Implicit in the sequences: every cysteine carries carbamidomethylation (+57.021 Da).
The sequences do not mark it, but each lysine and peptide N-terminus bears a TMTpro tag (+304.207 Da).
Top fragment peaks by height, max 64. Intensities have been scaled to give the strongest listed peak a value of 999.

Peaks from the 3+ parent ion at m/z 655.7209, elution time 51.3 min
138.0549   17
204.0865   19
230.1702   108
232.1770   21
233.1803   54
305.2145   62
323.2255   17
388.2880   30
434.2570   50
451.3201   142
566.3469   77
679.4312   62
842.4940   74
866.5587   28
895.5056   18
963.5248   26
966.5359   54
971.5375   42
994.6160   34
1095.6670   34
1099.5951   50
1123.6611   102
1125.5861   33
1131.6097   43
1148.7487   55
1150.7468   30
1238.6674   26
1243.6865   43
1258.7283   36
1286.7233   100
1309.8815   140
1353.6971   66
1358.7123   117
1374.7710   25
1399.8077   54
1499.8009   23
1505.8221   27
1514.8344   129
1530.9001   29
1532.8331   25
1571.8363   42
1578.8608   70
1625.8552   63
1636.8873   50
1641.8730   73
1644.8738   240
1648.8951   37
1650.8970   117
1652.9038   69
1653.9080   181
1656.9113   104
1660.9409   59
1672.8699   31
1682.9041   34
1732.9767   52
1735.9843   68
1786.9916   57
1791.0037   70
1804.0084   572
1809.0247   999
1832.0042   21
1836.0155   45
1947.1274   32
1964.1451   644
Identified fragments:
tag ion 305.2145
b1 434.2570
y1 451.3201
y2 566.3469
y3 679.4312
y4 842.4940
b2 866.5587
y5 971.5375
b3 994.6160
a4 1095.6670
y6 1099.5951
b4 1123.6611
a5 1258.7283
b5 1286.7233
b6 1399.8077
b7 1514.8344
Peptide matches:
  EKQEYLDK: confident, 99%
PTMs: only the fixed ones; Precursor error: +0.4 ppm; Explained intensity: 18%; Cleavages seen: 7 of 7; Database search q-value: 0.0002; Protein match: Pleckstrin homology domain-containing family D member 1 (Plekhd1, B1WBU8)

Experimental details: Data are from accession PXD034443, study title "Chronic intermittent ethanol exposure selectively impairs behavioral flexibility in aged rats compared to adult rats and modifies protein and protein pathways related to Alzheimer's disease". The analysed material came from Rattus norvegicus. Recorded for this sample: material: hippocampus; time: young adult (8 weeks old at start); tmt mix: ethanol gavage and water gavage rats; fraction: 1. Peptides were generated by digestion with trypsin. The experiment used Q Exactive HF as its mass spectrometer.